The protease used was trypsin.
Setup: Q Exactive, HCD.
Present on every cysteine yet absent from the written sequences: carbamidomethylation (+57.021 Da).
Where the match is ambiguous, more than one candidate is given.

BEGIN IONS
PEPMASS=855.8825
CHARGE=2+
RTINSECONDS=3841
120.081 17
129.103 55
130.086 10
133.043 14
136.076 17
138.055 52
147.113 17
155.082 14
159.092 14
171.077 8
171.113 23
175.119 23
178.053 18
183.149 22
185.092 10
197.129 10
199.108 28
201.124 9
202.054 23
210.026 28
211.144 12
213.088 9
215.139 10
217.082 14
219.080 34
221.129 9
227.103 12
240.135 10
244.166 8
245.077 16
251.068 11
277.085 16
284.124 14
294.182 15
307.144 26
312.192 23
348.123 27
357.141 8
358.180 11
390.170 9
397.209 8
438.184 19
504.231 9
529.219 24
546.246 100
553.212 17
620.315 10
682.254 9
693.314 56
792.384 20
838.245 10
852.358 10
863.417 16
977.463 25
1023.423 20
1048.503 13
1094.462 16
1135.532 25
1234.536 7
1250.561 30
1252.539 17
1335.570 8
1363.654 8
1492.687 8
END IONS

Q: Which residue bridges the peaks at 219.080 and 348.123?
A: The distance between the peaks is 129.043, which fits the residue mass of glutamate (E), 129.043.

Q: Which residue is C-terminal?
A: Arginine, symbol R.

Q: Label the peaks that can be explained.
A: y1 +R (175.119), y4 +PCN (546.246), y5 +F (693.314), y6 +V (792.384), y7 +A (863.417), y8 +N (977.463), y9 +A (1048.503), y10 +S (1135.532), y11 +D (1250.561), y12 +L (1363.654), y13 +E (1492.687), b2 +AM[Oxidation] (219.080), b3 +E (348.123), y4-NH3 (529.219), b2-CH4SO (155.082), b3-CH4SO (284.124), b4-CH4SO (397.209), internal-M[Oxidation]EL (390.170), internal-VFPC (504.231), imm. F (120.081), imm. C(cam) (133.043)

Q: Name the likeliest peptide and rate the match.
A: AM[Oxidation]ELDSANAVFPCNR [confident]

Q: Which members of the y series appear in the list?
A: y1, y4, y5, y6, y7, y8, y9, y10, y11, y12 and y13.

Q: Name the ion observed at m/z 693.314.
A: The signal at m/z 693.314 is annotated y5: the last 5 residues (FPCNR), charge 1+.

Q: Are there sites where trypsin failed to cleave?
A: Missed sites: 0.